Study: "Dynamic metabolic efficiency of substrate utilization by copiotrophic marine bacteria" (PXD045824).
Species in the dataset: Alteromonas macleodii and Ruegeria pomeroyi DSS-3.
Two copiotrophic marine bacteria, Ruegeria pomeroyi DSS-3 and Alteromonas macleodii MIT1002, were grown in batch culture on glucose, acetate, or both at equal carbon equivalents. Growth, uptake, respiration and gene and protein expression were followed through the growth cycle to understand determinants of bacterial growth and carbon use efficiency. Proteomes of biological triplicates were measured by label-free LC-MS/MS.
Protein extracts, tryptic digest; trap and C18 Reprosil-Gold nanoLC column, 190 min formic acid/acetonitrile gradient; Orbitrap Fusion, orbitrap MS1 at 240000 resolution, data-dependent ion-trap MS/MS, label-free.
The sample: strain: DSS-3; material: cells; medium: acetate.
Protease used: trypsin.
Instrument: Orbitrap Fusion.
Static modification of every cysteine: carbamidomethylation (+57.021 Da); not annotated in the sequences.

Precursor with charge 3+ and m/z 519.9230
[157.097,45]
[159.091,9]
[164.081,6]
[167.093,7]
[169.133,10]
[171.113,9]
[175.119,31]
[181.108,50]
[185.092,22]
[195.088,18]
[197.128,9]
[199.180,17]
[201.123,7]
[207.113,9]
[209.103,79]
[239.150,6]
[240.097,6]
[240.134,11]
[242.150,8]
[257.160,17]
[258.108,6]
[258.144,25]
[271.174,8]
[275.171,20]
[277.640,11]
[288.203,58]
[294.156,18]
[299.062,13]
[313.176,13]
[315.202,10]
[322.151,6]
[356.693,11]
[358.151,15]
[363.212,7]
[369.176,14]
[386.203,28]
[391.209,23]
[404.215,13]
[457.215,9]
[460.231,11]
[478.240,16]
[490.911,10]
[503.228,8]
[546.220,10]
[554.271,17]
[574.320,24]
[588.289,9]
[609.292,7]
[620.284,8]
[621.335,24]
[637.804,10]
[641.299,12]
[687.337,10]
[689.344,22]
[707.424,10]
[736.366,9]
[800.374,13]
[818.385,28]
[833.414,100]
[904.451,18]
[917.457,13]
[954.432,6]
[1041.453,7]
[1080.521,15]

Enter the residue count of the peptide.
Residue count: 14.

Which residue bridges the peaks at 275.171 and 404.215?
The gap is 129.044, which matches glutamate (E), residue mass 129.043.

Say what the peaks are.
a2+	157.097
b2+	185.092
y2-H2O+	257.160
y2-NH3+	258.144
y2+	275.171
int(VGH)	294.156
int(GHY)	358.151
y3-H2O+	386.203
int(PVGH)	391.209
y3+	404.215
int(VGHY)	457.215
b5-H2O+	460.231
b5+	478.240
y13+++	490.911
int(PVGHY)	554.271
y5+	574.320
y10++	609.292
y11++	637.804
b6+	641.299
y12++	687.337
y6+	689.344
y7-H2O+	800.374
y7+	818.385
y8+	917.457
b10+	1041.453
y9+	1080.521

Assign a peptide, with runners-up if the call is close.
SPVGHYVEDGIEQK
Confidence: confident, 99%